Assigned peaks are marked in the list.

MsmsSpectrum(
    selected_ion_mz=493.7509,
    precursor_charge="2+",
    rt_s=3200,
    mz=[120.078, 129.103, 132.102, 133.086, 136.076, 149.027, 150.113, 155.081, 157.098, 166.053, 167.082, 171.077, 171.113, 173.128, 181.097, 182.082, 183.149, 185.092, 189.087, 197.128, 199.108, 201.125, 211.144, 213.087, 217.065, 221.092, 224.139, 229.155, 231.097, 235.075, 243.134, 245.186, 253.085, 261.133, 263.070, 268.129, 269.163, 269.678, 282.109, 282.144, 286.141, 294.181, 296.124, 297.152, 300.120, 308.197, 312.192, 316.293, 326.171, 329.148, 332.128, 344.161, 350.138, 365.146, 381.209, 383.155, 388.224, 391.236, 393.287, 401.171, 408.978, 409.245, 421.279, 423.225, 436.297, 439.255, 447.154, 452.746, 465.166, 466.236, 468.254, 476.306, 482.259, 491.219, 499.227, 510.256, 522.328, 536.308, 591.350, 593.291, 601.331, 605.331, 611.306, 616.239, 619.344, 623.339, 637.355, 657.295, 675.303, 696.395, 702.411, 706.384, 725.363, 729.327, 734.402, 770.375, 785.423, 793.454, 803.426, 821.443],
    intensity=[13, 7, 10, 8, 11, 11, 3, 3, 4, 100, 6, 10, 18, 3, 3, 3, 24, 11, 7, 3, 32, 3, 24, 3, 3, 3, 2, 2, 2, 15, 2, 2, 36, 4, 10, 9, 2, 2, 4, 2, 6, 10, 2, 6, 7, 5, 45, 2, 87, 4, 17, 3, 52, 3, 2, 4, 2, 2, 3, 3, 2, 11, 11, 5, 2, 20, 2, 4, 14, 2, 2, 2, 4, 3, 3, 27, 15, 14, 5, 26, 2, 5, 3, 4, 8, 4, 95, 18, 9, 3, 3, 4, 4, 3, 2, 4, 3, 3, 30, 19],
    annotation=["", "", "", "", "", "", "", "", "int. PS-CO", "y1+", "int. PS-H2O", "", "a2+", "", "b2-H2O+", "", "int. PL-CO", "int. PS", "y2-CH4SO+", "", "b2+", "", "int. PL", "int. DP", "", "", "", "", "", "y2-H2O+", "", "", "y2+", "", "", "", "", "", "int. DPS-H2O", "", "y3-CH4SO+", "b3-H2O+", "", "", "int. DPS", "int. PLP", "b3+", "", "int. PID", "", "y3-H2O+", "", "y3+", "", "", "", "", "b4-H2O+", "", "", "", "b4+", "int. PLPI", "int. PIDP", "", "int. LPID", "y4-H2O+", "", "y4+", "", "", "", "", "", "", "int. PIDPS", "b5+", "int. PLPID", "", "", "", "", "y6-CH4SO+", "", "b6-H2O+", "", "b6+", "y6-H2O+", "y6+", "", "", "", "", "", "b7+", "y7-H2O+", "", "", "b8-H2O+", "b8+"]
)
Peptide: TPLPIDPSM[Oxidation]
Probability: 99%
Lower-ranked matches: n/a
PTMs: oxidation on M9; Theoretical neutral mass: 985.4790 Da; Precursor mass error: +8.3 ppm; Matched intensity: 76%; Precursor neutral mass: 985.487 Da; Residues the ladder does not order: T1-P2

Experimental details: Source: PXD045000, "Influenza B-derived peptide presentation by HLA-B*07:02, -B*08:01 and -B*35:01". The sample originates from Homo sapiens. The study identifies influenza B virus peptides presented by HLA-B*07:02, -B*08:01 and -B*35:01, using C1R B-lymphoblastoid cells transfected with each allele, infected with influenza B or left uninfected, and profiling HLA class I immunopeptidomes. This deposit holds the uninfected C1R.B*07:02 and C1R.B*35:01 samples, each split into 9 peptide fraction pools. Conditions of this sample: strain: C1R.B*35:01; material: B-lymphoblastoid cells; genotype: transfected with HLA-B*35:01; treatment: uninfected; extract: HLA class I peptides immunopurified with W6/32 antibody; fraction: pool 9. A protease was not used on the sample before the peptides were measured. Spectra from Q Exactive.